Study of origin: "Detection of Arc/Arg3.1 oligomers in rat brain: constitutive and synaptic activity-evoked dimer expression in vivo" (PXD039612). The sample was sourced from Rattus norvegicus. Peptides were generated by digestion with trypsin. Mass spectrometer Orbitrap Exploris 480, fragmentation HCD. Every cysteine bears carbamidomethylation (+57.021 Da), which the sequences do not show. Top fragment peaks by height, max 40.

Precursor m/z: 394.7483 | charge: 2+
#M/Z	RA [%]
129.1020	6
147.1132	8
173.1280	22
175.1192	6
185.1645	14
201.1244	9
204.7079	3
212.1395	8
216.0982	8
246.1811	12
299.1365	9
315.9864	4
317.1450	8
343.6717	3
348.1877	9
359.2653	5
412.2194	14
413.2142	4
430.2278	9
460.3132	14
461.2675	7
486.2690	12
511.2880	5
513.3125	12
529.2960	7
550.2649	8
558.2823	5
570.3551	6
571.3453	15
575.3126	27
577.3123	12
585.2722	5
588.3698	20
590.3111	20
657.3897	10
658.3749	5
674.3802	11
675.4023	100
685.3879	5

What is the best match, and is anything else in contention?
LSQTLVK
Reliability: 99%
Lower-ranked matches: none

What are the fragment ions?
mz,ion
147.1132,y1 +K
246.1811,y2 +V
359.2653,y3 +L
460.3132,y4 +T
588.3698,y5 +Q
675.4023,y6 +S
201.1244,b2 +LS
430.2278,b4 +QT
129.1020,y1-H2O
570.3551,y5-H2O
571.3453,y5-NH3
657.3897,y6-H2O
658.3749,y6-NH3
412.2194,b4-H2O
173.1280,a2
216.0982,internal SQ
299.1365,internal SQT-H2O
317.1450,internal SQT

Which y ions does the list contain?
y1, y2, y3, y4, y5 and y6.